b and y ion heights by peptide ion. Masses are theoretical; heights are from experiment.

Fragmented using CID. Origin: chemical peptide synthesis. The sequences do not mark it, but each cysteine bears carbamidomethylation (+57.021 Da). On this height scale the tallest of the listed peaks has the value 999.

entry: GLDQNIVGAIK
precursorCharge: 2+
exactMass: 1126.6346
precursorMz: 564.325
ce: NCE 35
Mz: [171.113, 244.166, 260.197, 286.140, 331.234, 357.729, 388.255, 414.198, 421.758, 479.272, 487.324, 528.241, 535.814, 600.408, 641.325, 714.451, 740.394, 797.415, 842.509, 868.452, 957.536, 981.536]
I: [60, 100, 250, 120, 110, 20, 859, 90, 60, 999, 849, 100, 60, 280, 280, 519, 340, 80, 260, 310, 549, 490]
annotation: ["b(2)+", "y(5)++", "y(2)+", "b(3)+", "y(3)+", "y(7)++", "y(4)+", "b(4)+", "y(8)++", "y(9)++", "y(5)+", "b(5)+", "y(10)++", "y(6)+", "b(6)+", "y(7)+", "b(7)+", "b(8)+", "y(8)+", "b(9)+", "y(9)+", "b(10)+"]

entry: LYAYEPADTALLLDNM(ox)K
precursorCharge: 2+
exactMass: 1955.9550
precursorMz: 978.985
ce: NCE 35
Mz: [348.192, 408.191, 511.255, 523.218, 575.295, 636.302, 640.298, 659.340, 723.861, 737.350, 749.386, 805.393, 808.388, 840.911, 862.470, 922.443, 923.415, 933.507, 1024.462, 1034.555, 1095.499, 1149.582, 1208.583, 1220.619, 1317.672, 1321.667, 1434.751, 1446.714, 1549.778, 1609.778, 1680.815, 1810.857]
I: [30, 40, 40, 130, 40, 140, 130, 120, 30, 20, 210, 60, 30, 60, 190, 50, 60, 80, 20, 100, 70, 50, 140, 30, 999, 150, 100, 180, 30, 40, 20, 10]
annotation: ["b(3)+", "y(3)+", "b(4)+", "y(4)+", "y(10)++", "y(5)+", "b(5)+", "y(12)++", "y(13)++", "b(6)+", "y(6)+", "y(14)++", "b(7)+", "y(15)++", "y(7)+", "y(16)++", "b(8)+", "y(8)+", "b(9)+", "y(9)+", "b(10)+", "y(10)+", "b(11)+", "y(11)+", "y(12)+", "b(12)+", "b(13)+", "y(13)+", "b(14)+", "y(14)+", "y(15)+", "b(16)+"]

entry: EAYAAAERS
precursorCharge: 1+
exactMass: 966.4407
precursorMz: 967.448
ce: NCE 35
Mz: [364.150, 435.187, 462.231, 506.225, 533.268, 577.262, 604.305, 706.304, 767.368, 838.405, 862.405]
I: [30, 70, 30, 90, 80, 90, 100, 110, 380, 979, 999]
annotation: ["b(3)+", "b(4)+", "y(4)+", "b(5)+", "y(5)+", "b(6)+", "y(6)+", "b(7)+", "y(7)+", "y(8)+", "b(8)+"]

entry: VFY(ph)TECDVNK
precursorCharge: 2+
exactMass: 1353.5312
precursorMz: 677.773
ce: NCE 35
Mz: [247.144, 261.156, 360.224, 382.666, 475.251, 490.174, 554.704, 591.221, 628.239, 635.282, 720.264, 764.324, 865.372, 880.295, 995.322, 1094.390, 1108.402, 1208.433, 1255.470]
I: [110, 90, 50, 20, 110, 340, 40, 180, 390, 230, 60, 160, 559, 70, 100, 120, 999, 80, 30]
annotation: ["b(2)+", "y(2)+", "y(3)+", "y(6)++", "y(4)+", "b(3)+", "y(8)++", "b(4)+", "y(9)++", "y(5)+", "b(5)+", "y(6)+", "y(7)+", "b(6)+", "b(7)+", "b(8)+", "y(8)+", "b(9)+", "y(9)+"]

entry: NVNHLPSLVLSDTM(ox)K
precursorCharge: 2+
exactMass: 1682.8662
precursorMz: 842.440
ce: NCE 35
Mz: [294.148, 395.196, 438.240, 465.220, 510.223, 544.317, 578.305, 597.255, 675.357, 678.863, 695.870, 710.339, 735.885, 769.388, 785.419, 809.407, 875.473, 922.491, 974.542, 1009.523, 1087.626, 1106.576, 1174.658, 1219.660, 1289.685, 1356.719, 1537.768]
I: [12, 81, 12, 151, 23, 23, 593, 81, 12, 70, 23, 116, 174, 12, 35, 58, 35, 12, 93, 23, 81, 999, 23, 151, 93, 35, 23]
annotation: ["y(2)+", "y(3)+", "b(8)++", "b(4)+", "y(4)+", "b(10)++", "b(5)+", "y(5)+", "b(6)+", "y(12)++", "b(13)++", "y(6)+", "y(13)++", "b(14)++", "y(14)++", "y(7)+", "b(8)+", "y(8)+", "b(9)+", "y(9)+", "b(10)+", "y(10)+", "b(11)+", "y(11)+", "b(12)+", "y(12)+", "b(14)+"]

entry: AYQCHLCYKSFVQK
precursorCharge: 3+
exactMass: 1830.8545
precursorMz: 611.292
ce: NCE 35
Mz: [235.108, 275.171, 363.166, 368.721, 374.240, 450.253, 467.189, 521.308, 523.197, 530.268, 548.721, 586.810, 655.340, 656.284, 660.256, 729.818, 735.355, 736.435, 773.340, 779.352, 799.384, 843.382, 880.916, 899.499, 933.371, 1059.529, 1096.434, 1172.613, 1224.529, 1309.672]
I: [110, 30, 40, 10, 40, 30, 10, 120, 40, 130, 10, 160, 350, 60, 40, 40, 999, 210, 100, 80, 969, 170, 110, 70, 90, 40, 110, 30, 20, 10]
annotation: ["b(2)+", "y(2)+", "b(3)+", "y(6)++", "y(3)+", "y(7)++", "b(7)++", "y(4)+", "b(4)+", "y(8)++", "b(8)++", "y(9)++", "y(10)++", "b(10)++", "b(5)+", "b(11)++", "y(11)++", "y(6)+", "b(6)+", "b(12)++", "y(12)++", "b(13)++", "y(13)++", "y(7)+", "b(7)+", "y(8)+", "b(8)+", "y(9)+", "b(9)+", "y(10)+"]

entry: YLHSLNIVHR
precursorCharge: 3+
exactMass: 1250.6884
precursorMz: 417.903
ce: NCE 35
Mz: [156.593, 175.119, 206.127, 262.669, 277.155, 312.178, 364.690, 376.232, 411.246, 421.232, 470.766, 488.278, 501.246, 524.330, 539.296, 544.820, 614.330, 638.373, 728.373, 751.457, 838.489, 841.457]
I: [30, 80, 60, 40, 80, 400, 50, 30, 420, 40, 30, 999, 10, 90, 30, 80, 20, 40, 150, 10, 10, 100]
annotation: ["y(2)++", "y(1)+", "y(3)++", "y(4)++", "b(2)+", "y(2)+", "b(6)++", "y(6)++", "y(3)+", "b(7)++", "b(8)++", "y(8)++", "b(4)+", "y(4)+", "b(9)++", "y(9)++", "b(5)+", "y(5)+", "b(6)+", "y(6)+", "y(7)+", "b(7)+"]

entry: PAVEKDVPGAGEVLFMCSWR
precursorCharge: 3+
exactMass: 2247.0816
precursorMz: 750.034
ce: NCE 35
Mz: [263.155, 361.198, 397.208, 418.729, 443.689, 448.230, 482.759, 500.231, 511.269, 525.303, 549.765, 575.791, 608.261, 614.286, 625.325, 640.330, 678.315, 681.867, 706.826, 739.398, 755.401, 804.887, 820.921, 836.451, 862.400, 886.370, 893.473, 900.937, 926.448, 944.453, 964.510, 990.969, 999.454, 1021.531, 1037.492, 1040.503, 1076.022, 1098.522, 1150.574, 1227.565, 1249.642, 1284.586, 1362.726]
I: [10, 120, 30, 20, 40, 130, 50, 100, 130, 50, 60, 450, 390, 40, 789, 60, 80, 849, 150, 999, 50, 40, 320, 30, 40, 829, 40, 150, 80, 200, 50, 30, 460, 30, 160, 90, 30, 90, 70, 10, 50, 20, 20]
annotation: ["b(5)++", "y(2)+", "b(4)+", "b(8)++", "y(6)++", "y(3)+", "b(10)++", "y(7)++", "b(11)++", "b(5)+", "y(8)++", "b(12)++", "y(4)+", "y(9)++", "b(13)++", "b(6)+", "y(11)++", "b(14)++", "y(12)++", "b(7)+", "b(15)++", "y(14)++", "b(16)++", "b(8)+", "y(15)++", "y(6)+", "b(9)+", "b(17)++", "y(16)++", "b(18)++", "b(10)+", "y(17)++", "y(7)+", "b(11)+", "b(19)++", "y(18)++", "y(19)++", "y(8)+", "b(12)+", "y(9)+", "b(13)+", "y(10)+", "b(14)+"]

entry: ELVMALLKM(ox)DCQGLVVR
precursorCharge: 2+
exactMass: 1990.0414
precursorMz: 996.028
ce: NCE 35
Mz: [373.256, 473.243, 486.340, 543.361, 544.280, 611.308, 657.364, 660.822, 667.850, 671.420, 724.851, 753.362, 759.910, 770.448, 809.904, 825.430, 831.451, 859.438, 874.965, 898.543, 908.972, 931.507, 946.477, 1045.578, 1093.513, 1160.605, 1221.608, 1334.692, 1447.776, 1448.695, 1518.813, 1618.800, 1717.869, 1816.937]
I: [111, 55, 111, 166, 278, 55, 333, 111, 55, 222, 111, 166, 166, 333, 166, 333, 999, 166, 278, 111, 111, 555, 611, 111, 943, 444, 943, 611, 278, 222, 111, 222, 222, 166]
annotation: ["y(3)+", "b(4)+", "y(4)+", "y(5)+", "b(5)+", "y(10)++", "b(6)+", "b(11)++", "y(11)++", "y(6)+", "b(12)++", "b(13)++", "y(13)++", "b(7)+", "b(14)++", "y(14)++", "y(7)+", "b(15)++", "y(15)++", "b(8)+", "b(16)++", "y(16)++", "y(8)+", "b(9)+", "y(9)+", "b(10)+", "y(10)+", "y(11)+", "y(12)+", "b(12)+", "y(13)+", "b(14)+", "b(15)+", "b(16)+"]